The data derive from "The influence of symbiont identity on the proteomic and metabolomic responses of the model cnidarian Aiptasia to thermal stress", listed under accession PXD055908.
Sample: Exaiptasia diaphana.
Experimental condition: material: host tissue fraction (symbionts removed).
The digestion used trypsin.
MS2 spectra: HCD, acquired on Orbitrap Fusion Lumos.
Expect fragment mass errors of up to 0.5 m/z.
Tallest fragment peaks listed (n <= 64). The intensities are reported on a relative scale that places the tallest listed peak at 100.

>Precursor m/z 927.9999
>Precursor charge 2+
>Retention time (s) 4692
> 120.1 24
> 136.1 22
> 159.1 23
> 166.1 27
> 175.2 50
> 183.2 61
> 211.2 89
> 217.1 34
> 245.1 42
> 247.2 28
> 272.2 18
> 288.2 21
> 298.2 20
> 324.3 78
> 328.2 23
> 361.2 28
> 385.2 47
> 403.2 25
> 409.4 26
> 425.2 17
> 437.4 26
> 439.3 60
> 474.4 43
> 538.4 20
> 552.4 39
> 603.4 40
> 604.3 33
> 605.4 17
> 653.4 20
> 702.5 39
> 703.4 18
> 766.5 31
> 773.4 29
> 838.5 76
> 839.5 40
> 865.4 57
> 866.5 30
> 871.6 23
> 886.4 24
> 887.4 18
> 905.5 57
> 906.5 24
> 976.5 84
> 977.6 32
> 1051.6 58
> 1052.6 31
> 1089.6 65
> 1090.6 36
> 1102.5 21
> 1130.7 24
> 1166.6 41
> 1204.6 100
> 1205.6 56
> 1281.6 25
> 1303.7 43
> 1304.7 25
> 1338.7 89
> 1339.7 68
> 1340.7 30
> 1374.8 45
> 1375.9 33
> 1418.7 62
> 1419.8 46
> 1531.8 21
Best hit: LPLIDVDLASTINEWR (very high)
Intensity explained: 47%
Backbone bonds with an ion: 12 of 15
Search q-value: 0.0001
Species: Exaiptasia diaphana
Observed mass: 1853.985 Da
Peak identities: 175.2 [y_1], 361.2 [y_2], 604.3 [y_4], 905.5 [y_7], 976.5 [y_8], 1089.6 [y_9], 1204.6 [y_10], 1303.7 [y_11], 1418.7 [y_12], 1531.8 [y_13], 871.6 [y_15(2+)], 211.2 [b_2], 324.3 [b_3], 437.4 [b_4], 552.4 [b_5], 766.5 [b_7], 183.2 [a_2], 409.4 [a_4], 159.1 [imm W], 605.4 [y_4 M+1], 906.5 [y_7 M+1], 977.6 [y_8 M+1], 1090.6 [y_9 M+1], 1205.6 [y_10 M+1], 1304.7 [y_11 M+1], 1419.8 [y_12 M+1]